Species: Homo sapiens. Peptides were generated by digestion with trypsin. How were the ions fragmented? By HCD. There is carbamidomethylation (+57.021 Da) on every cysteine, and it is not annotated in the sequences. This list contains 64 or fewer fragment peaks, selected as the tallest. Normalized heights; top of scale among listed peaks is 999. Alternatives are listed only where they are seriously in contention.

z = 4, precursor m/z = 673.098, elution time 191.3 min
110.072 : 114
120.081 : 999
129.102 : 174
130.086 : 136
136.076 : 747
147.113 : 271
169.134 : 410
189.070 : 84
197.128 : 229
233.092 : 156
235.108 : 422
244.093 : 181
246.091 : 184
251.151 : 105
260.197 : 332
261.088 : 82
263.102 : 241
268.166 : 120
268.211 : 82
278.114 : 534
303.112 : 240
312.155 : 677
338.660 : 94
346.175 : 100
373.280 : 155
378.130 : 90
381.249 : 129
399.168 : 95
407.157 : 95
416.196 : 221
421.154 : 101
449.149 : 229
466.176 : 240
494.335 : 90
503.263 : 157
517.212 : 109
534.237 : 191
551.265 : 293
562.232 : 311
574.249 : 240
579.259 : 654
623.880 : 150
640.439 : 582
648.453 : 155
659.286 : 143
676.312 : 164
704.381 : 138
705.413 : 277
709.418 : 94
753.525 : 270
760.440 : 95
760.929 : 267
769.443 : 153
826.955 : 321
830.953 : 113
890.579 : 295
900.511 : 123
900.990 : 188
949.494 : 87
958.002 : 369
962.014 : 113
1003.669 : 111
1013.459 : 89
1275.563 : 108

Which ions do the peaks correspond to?
147.113 y1, 260.197 y2, 373.280 y3, 640.439 y6, 753.525 y7, 890.579 y8, 1003.669 y9, 623.880 y11^2+, 705.413 y12^2+, 769.443 y13^2+, 826.955 y14^2+, 958.002 y16^2+, 704.381 y18^3+, 278.114 b2, 466.176 b4, 579.259 b5, 676.312 b6, 129.102 y1-18, 130.086 y1-17, 760.440 y13-18^2+, 760.929 y13-17^2+, 949.494 y16-17^2+, 261.088 b2-17, 449.149 b4-17, 562.232 b5-17, 659.286 b6-17, 551.265 a5, 169.134 internal PV-28, 189.070 internal MG, 197.128 internal PV, 235.108 internal DF-28, 244.093 internal DQ, 246.091 internal NM, 251.151 internal LH, 263.102 internal DF, 268.166 internal GLP, 303.112 internal NMG, 312.155 internal PVD, 378.130 internal DFD, 381.249 internal LPAV, 407.157 internal DQY, 416.196 internal NMGL, 494.335 internal PAVIL, 574.249 internal PVDFD, 110.072 immonium H, 120.081 immonium F, 136.076 immonium Y

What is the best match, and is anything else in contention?
YNMGLPVDFDQYNELHLPAVILK (near certain, 99%)

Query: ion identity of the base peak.
That's immonium F at m/z 120.081, in other words the immonium ion of phenylalanine.